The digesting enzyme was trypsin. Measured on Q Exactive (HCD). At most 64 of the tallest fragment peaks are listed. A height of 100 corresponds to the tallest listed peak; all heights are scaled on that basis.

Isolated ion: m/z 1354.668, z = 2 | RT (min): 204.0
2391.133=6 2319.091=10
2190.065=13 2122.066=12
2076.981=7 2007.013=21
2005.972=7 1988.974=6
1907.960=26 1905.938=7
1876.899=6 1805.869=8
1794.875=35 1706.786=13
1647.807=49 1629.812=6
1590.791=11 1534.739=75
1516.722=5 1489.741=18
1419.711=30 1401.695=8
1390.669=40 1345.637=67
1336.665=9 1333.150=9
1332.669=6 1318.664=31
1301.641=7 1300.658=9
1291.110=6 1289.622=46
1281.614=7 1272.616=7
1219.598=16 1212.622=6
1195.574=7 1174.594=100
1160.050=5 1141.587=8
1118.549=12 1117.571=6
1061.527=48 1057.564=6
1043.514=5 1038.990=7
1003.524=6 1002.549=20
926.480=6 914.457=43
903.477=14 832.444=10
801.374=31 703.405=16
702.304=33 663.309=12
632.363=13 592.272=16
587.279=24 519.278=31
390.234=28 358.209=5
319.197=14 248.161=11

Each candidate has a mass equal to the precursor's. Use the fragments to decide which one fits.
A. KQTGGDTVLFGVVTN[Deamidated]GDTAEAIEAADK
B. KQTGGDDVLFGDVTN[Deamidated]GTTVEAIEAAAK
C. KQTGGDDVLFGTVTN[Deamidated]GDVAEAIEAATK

Which one? C, KQTGGDDVLFGTVTN[Deamidated]GDVAEAIEAATK.

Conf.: 99%
Explained peaks: {"y2": 248.161, "y3": 319.197, "b3": 358.209, "y4": 390.234, "y5": 519.278, "b6": 587.279, "y6": 632.363, "b7": 702.304, "y7": 703.405, "b8": 801.374, "y8": 832.444, "y9": 903.477, "b9": 914.457, "y10": 1002.549, "b21^2": 1038.990, "b10-H2O": 1043.514, "b10": 1061.527, "y11": 1117.571, "b11": 1118.549, "b23^2": 1160.050, "y12": 1174.594, "b24^2": 1195.574, "b12": 1219.598, "b26^2": 1281.614, "y13": 1289.622, "b13-H2O": 1300.658, "b13-NH3": 1301.641, "b13": 1318.664, "y14": 1390.669, "b14-H2O": 1401.695, "b14": 1419.711, "y15": 1489.741, "b15-H2O": 1516.722, "b15": 1534.739, "y16": 1590.791, "y17-H2O": 1629.812, "y17": 1647.807, "b17": 1706.786, "y18": 1794.875, "b18": 1805.869, "b19": 1876.899, "y19": 1907.960, "y20": 2007.013, "b21": 2076.981, "y21": 2122.066, "b22": 2190.065, "b23": 2319.091}